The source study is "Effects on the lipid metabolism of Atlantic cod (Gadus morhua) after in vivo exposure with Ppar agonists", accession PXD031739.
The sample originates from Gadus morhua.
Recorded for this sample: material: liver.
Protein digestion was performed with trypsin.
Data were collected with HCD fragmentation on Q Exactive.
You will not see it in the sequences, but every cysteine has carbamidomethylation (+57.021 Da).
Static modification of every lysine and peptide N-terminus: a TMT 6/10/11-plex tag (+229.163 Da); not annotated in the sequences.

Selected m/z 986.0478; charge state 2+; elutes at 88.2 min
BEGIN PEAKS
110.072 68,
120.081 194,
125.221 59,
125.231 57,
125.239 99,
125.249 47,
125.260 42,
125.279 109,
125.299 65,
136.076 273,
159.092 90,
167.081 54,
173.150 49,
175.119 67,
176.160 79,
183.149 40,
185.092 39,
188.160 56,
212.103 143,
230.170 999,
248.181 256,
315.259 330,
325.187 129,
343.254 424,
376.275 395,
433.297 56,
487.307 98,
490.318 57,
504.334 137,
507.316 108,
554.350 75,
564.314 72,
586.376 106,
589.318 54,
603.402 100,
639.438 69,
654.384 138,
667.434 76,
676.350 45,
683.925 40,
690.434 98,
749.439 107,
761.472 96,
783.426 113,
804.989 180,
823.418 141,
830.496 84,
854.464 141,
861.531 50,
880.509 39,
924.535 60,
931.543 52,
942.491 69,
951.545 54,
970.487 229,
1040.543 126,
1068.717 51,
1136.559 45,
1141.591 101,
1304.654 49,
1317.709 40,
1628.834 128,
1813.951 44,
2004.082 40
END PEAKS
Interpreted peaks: 376.275 (y1); 507.316 (y2); 654.384 (y3); 783.426 (y4); 854.464 (y5); 1040.543 (y6); 1141.591 (y7); 1304.654 (y8); 1628.834 (y11); 343.254 (b1); 554.350 (b3); 667.434 (b4); 830.496 (b5); 931.543 (b6); 1317.709 (b9); 315.259 (a1); 639.438 (a4); 325.187 (PNL internal); 120.081 (immonium F); 136.076 (immonium Y); 159.092 (immonium W); 230.170 (intact tag)
Plausible peptides:
* LPNLYTWAEFMK (prob. 0.99)
Precursor error: +3.5 ppm; Backbone bonds with an ion: 10 of 11; Neutral mass: 1970.081 Da